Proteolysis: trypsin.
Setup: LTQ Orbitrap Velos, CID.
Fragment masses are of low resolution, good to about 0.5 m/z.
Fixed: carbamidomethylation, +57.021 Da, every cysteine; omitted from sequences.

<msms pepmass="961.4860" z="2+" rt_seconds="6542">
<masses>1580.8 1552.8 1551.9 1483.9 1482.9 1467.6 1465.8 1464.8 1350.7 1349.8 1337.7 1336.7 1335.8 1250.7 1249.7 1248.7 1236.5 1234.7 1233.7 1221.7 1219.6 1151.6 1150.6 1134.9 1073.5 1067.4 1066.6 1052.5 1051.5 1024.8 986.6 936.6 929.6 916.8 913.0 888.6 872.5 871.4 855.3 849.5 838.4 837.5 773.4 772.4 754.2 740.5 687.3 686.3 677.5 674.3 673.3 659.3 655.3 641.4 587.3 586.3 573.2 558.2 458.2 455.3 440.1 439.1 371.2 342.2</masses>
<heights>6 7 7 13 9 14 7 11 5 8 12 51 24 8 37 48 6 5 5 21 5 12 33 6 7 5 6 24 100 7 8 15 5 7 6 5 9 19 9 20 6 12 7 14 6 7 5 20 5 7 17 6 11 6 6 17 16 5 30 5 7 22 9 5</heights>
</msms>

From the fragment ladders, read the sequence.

In neutral form, the 2+ precursor at m/z 961.4860 has a mass of 1920.957 Da.

Reading from the C-terminal end, the y series starts at water plus a proton (19.018):
y? 371.2: +352.2 = an unread stretch
y? 458.2: +87.0 = S
y? 573.2: +115.0 = D
y? 686.3: +113.1 = L/I
y? 849.5: +163.2 = Y
y? 936.6: +87.1 = S
y? 1051.5: +114.9 = D
y? 1150.6: +99.1 = V
y? 1221.7: +71.1 = A
y? 1336.7: +115.0 = D
y? 1467.6: +130.9 = M
y? 1580.8: +113.2 = L/I
Gap from the last y ion to MH+: 341.2 = an unread stretch

b series, N-terminal residue first, counted from a proton (1.007):
b? 342.2: +341.2 = an unread stretch
b? 455.3: +113.1 = L/I
b? 586.3: +131.0 = M
b? 772.4: +186.1 = a gap (could be W, or A + D, or E + G, or S + V, in either order)
b? 871.4: +99.0 = V
b? 1073.5: +202.1 = a gap (could be A + M, or D + S, or T + T, in either order)
b? 1236.5: +163.0 = Y
b? 1464.8: +228.3 = a gap (could be D + L/I, or E + V, or M + P, or N + N, in either order)

Partial sequence: [341.2]LMDAVDSYLDS[352.2]. Any L could be I.

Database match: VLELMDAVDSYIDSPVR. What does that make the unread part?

VLE accounts for the 341.2 gap (calc. 341.195).
PVR accounts for the 352.2 gap (calc. 352.222).
The peptide's calculated mass is 1920.950 Da.

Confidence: very strong, 99%
What each peak is: 1051.5 y9+, 1336.7 y12+, 1150.6 y10+, 458.2 y4+, 1052.5 y9+ iso1, 1221.7 y11+, 849.5 y7+, 686.3 y6+, 871.4 b8+, 673.3 a6+, 586.3 b5+, 573.2 y5+, 936.6 y8+, 772.4 b7+, 1467.6 y13+, 1337.7 y12+ iso1, 1151.6 y10+ iso1, 1464.8 b13+, 371.2 y3+, 872.5 b8+ iso1, 855.3 y15++, 1073.5 b10+, 1465.8 b13+ iso1, 773.4 b7+ iso1, 587.3 b5+ iso1, 754.2 b7-H2O+, 1236.5 b11+, 1580.8 y14+, 687.3 y6+ iso1, 455.3 b4+, 342.2 b3+, 1219.6 b11-NH3+